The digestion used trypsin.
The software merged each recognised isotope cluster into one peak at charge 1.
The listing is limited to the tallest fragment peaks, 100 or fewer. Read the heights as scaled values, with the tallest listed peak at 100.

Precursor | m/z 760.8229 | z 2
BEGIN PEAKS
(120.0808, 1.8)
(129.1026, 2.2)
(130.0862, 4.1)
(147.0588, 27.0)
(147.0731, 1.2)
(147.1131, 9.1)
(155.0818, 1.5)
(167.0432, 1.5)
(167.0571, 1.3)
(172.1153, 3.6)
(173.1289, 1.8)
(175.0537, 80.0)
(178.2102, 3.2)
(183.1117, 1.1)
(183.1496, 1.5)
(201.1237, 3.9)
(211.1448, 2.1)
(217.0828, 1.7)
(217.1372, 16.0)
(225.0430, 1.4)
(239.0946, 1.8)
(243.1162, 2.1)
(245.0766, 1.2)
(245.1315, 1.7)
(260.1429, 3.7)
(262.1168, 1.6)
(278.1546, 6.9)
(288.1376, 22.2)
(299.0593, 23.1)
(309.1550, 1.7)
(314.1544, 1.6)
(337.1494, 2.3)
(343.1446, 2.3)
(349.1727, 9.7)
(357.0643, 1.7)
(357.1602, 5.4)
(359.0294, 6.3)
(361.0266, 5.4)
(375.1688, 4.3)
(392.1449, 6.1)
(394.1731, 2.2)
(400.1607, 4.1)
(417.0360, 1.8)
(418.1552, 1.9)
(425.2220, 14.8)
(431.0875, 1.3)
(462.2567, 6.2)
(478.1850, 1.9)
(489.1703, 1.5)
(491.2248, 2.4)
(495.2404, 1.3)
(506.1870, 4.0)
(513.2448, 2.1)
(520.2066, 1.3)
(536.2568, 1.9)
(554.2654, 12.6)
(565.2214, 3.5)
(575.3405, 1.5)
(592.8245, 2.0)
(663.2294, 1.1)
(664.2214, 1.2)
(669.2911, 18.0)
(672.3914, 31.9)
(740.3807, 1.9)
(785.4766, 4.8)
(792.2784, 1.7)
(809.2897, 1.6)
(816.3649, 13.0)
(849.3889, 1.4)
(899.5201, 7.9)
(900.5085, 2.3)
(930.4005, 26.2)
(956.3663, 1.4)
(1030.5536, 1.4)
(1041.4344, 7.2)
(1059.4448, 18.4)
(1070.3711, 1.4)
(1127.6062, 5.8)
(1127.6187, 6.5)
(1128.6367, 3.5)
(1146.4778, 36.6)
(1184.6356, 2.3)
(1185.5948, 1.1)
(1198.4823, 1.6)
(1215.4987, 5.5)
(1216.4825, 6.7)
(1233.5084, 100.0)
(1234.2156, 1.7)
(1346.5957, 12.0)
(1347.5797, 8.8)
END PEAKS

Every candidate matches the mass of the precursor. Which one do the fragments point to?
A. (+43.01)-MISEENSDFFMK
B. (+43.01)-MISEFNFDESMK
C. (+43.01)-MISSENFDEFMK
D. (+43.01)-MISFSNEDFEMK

(+43.01)-MISSENFDEFMK, listed as C. Ion types: b and y; matched: 9 for A, 8 for B, 14 for C and 10 for D.

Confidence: probable
Fragment assignments: y10 = 1233.5084, b1 = 175.0537, y9 = 1146.4778, a1 = 147.0588, y7 = 930.4005, b2 = 288.1376, y8 = 1059.4448, y5 = 669.2911, y3 = 425.2220, y6 = 816.3649, y4 = 554.2654, y11 = 1346.5957, y1 = 147.1131, y8-H2O = 1041.4344, y2 = 278.1546, y10-NH3 = 1216.4825, int. FDE = 392.1449, y10-H2O = 1215.4987, b3-H2O = 357.1602, b3 = 375.1688, y1-NH3 = 130.0862, int. ENFD = 506.1870, int. IS = 201.1237, a2 = 260.1429, y1-H2O = 129.1026, y4-H2O = 536.2568, int. SSEN = 418.1552, imm. F = 120.0808, int. IS-CO = 173.1289, int. SE = 217.0828, int. NF = 262.1168, int. DE = 245.0766, int. IS-H2O = 183.1117